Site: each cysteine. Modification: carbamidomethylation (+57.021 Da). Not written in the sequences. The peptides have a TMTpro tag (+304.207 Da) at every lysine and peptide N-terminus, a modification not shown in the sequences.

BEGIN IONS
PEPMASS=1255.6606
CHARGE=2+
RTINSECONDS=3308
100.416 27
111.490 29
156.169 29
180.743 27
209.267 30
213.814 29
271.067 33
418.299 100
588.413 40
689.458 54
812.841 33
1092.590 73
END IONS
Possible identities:
1) LLGTPTEESWPGVTSISEFR, low
Matched peaks: 1092.590 (y10) | 418.299 (b1) | 588.413 (b3) | 689.458 (b4)

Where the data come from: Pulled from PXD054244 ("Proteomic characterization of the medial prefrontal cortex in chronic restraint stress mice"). Origin (species): Mus musculus. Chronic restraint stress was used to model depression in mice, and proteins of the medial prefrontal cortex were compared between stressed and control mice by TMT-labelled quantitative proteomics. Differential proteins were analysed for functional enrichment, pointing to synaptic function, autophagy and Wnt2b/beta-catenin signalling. Sample conditions: material: medial prefrontal cortex. Protein cleavage by trypsin. The mass spectrometer was Orbitrap Fusion Lumos.